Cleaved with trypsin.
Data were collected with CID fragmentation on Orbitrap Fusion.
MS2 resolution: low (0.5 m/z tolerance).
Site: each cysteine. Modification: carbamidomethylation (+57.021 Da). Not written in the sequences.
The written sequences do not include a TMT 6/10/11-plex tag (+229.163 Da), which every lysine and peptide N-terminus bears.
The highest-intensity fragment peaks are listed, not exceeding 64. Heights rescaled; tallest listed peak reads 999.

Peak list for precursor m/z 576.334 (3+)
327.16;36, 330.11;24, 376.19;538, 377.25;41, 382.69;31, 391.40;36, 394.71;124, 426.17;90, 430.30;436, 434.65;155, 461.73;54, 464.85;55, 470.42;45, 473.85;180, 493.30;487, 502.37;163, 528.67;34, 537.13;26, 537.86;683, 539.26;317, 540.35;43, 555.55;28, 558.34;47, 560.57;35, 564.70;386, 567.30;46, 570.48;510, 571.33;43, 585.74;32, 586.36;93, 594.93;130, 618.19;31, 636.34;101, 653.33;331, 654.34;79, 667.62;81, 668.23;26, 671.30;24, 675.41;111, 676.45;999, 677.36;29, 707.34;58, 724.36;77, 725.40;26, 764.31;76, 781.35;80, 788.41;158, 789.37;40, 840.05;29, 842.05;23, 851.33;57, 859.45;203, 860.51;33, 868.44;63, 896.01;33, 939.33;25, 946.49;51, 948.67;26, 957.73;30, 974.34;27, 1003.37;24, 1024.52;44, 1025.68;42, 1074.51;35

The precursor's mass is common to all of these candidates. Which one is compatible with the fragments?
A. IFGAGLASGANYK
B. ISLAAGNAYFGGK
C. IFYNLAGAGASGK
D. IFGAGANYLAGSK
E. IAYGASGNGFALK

Result: A, IFGAGLASGANYK.

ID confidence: 0.99
Assignments: y_3^2 327.16; y_1 376.19; y_1 iso1 377.25; b_6^2 394.71; y_6-17^2 or y_6-18^2 426.17; b_7^2 430.30; y_6^2 434.65; b_8^2 473.85; b_9-18^2 493.30; b_9^2 502.37; b_10^2 537.86; y_2 539.26; y_2 iso1 540.35; precursor-18^3 570.48; b_11^2 594.93; y_3-17 636.34; y_3 653.33; y_3 iso1 654.34; b_5 675.41; b_12^2 676.45; y_4-17 707.34; y_4 724.36; y_4 iso1 725.40; y_5-17 764.31; y_5 781.35; b_6 788.41; b_6 iso1 789.37; b_7 859.45; b_7 iso1 860.51; y_6 868.44; b_8 946.49; b_10 1074.51